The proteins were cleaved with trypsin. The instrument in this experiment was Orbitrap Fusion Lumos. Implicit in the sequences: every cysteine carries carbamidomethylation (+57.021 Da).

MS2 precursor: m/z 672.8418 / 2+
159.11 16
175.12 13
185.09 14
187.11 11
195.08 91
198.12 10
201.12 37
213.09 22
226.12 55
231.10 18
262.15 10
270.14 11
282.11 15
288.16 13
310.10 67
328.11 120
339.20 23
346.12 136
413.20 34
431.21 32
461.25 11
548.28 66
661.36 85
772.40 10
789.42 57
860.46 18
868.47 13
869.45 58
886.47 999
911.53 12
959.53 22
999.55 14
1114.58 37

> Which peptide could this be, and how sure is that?
#1 ETDIPQLSQASR - 0.99

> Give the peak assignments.
175.12: y1, 262.15: y2, 461.25: y4, 548.28: y5, 661.36: y6, 789.42: y7, 886.47: y8, 999.55: y9, 1114.58: y10, 231.10: b2, 346.12: b3, 772.40: y7-NH3, 868.47: y8-H2O, 869.45: y8-NH3, 213.09: b2-H2O, 328.11: b3-H2O, 198.12: internal PQ-CO, 201.12: internal LS, 226.12: internal PQ, 339.20: internal IPQ

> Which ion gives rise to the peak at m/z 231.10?
The ion at m/z 231.10 is b2, corresponding to the first 2 residues (ET), charge 1+.